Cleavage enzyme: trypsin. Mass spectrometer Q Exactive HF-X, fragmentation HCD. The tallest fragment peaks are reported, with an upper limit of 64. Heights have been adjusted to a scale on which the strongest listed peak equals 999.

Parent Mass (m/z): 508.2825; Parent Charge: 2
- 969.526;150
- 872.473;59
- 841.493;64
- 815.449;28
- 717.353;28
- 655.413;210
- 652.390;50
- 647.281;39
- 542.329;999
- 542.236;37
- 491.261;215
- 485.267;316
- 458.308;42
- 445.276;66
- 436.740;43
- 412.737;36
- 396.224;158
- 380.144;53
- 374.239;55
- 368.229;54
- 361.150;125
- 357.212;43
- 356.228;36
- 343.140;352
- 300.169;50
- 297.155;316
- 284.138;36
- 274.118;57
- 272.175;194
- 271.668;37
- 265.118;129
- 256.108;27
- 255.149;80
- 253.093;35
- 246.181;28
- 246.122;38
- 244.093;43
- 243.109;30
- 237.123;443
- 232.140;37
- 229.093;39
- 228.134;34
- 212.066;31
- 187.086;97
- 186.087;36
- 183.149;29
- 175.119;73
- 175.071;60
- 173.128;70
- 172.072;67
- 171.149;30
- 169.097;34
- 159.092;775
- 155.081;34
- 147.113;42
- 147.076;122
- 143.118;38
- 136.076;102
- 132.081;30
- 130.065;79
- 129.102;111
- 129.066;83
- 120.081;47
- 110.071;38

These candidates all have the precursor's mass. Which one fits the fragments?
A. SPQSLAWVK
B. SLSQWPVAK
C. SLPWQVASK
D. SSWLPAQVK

SSWLPAQVK, labeled D. Totals of matched b and y ions: 2 for A, 2 for B, 2 for C and 10 for D.

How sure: 99%
Peak annotations:
129.102 y1-H2O
147.076 a2
147.113 y1
159.092 immonium W
169.097 int. PA
175.071 b2
228.134 int. QV
246.122 int. SW-CO
246.181 y2
256.108 int. SW-H2O
271.668 y5++
272.175 int. WL-CO
274.118 int. SW
297.155 int. PAQ
300.169 int. WL
343.140 b3-H2O
356.228 y3-H2O
357.212 y3-NH3
361.150 b3
374.239 y3
396.224 int. PAQV
412.737 y7-NH3++
445.276 y4
542.329 y5
655.413 y6
841.493 y7